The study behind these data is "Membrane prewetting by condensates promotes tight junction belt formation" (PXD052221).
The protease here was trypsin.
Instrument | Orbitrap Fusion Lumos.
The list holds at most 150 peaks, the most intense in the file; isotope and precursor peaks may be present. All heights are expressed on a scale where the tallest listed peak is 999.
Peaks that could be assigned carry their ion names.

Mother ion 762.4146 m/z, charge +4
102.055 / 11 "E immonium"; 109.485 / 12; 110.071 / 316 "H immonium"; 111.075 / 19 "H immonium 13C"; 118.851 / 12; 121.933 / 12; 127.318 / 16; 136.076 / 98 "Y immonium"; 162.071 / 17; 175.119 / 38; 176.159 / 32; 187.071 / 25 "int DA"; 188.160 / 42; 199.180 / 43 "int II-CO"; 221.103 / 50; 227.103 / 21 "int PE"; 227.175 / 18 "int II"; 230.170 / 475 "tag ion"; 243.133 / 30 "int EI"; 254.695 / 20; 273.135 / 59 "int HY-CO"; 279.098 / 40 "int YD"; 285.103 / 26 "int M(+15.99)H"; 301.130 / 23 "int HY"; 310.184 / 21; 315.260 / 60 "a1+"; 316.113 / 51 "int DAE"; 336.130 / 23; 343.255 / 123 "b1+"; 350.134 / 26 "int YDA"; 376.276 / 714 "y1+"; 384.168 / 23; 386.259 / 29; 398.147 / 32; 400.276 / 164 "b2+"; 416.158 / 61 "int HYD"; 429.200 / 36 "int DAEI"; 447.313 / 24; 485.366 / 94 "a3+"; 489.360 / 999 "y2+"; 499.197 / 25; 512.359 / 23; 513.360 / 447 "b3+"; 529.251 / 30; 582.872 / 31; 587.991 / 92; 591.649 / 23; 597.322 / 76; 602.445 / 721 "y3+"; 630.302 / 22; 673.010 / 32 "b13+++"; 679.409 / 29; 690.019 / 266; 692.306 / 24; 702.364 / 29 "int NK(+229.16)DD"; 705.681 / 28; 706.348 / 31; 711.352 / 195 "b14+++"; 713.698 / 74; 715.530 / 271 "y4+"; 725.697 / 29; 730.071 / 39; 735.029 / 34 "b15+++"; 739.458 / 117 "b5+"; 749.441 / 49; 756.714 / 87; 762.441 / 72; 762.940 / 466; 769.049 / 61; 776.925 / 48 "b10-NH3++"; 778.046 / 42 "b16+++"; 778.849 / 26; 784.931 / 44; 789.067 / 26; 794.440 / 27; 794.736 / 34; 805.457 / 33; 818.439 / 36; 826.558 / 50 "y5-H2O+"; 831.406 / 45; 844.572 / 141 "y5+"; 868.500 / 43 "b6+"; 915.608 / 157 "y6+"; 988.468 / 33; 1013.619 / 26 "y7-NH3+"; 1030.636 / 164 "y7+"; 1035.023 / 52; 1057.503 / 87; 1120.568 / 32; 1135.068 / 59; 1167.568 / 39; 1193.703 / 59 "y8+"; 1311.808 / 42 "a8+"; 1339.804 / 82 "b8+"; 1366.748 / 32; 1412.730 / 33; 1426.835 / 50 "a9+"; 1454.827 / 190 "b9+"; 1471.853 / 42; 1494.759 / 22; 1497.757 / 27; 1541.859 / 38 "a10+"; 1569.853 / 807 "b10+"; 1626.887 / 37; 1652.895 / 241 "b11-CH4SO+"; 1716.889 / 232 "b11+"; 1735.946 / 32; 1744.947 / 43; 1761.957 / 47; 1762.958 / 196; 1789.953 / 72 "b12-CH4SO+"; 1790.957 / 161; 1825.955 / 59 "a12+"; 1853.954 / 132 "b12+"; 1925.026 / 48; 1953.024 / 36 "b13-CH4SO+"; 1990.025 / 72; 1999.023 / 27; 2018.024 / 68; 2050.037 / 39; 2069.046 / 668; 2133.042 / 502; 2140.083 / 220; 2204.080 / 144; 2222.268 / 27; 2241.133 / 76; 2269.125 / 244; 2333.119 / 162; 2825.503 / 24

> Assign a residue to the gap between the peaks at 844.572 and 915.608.
Taking the difference yields 71.036, in agreement with alanine (A), residue mass 71.037.

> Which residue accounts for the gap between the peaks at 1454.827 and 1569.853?
The gap is 115.026, which matches aspartate (D), residue mass 115.027.

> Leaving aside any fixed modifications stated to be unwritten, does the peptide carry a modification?
Yes. Reportable: a TMT 6/10/11-plex tag on the N-terminus, a TMT 6/10/11-plex tag on K8, oxidation on M11 and a TMT 6/10/11-plex tag on K20.

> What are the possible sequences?
(+229.16)-LGLPEENK(+229.16)DDM(+15.99)HYDAEIILK(+229.16) (confidence 99%)

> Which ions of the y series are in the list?
y1, y2, y3, y4, y5, y6, y7 and y8.